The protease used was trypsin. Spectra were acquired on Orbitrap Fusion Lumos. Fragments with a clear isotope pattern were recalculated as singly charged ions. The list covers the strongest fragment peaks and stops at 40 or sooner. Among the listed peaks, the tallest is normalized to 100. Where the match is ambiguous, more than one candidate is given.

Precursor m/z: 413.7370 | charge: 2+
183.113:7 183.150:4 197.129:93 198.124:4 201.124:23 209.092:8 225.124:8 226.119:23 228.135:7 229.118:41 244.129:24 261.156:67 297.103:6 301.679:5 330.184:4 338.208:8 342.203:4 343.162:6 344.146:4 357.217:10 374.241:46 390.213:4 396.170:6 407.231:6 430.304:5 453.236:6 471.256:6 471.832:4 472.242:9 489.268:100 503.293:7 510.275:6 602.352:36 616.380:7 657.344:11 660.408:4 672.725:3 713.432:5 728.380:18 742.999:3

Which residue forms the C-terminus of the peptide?
Lysine (K)

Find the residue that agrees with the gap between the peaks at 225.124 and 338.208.
Gap of 113.084 observed, consistent with residue mass 113.084 for leucine or isoleucine (L/I).

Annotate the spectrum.
261.16 (y2); 374.24 (y3); 489.27 (y4); 602.35 (y5); 301.68 (y5++); 225.12 (b2); 338.21 (b3); 453.24 (b4); 244.13 (y2-NH3); 357.22 (y3-NH3); 471.26 (y4-H2O); 472.24 (y4-NH3); 197.13 (a2); 201.12 (internal-LD-CO); 228.14 (internal-LN); 229.12 (internal-LD); 342.20 (internal-ILD); 343.16 (internal-DLN)

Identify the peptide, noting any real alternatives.
[Gln->pyro-Glu]-QILDLNK (0.99)

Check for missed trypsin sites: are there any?
No missed sites.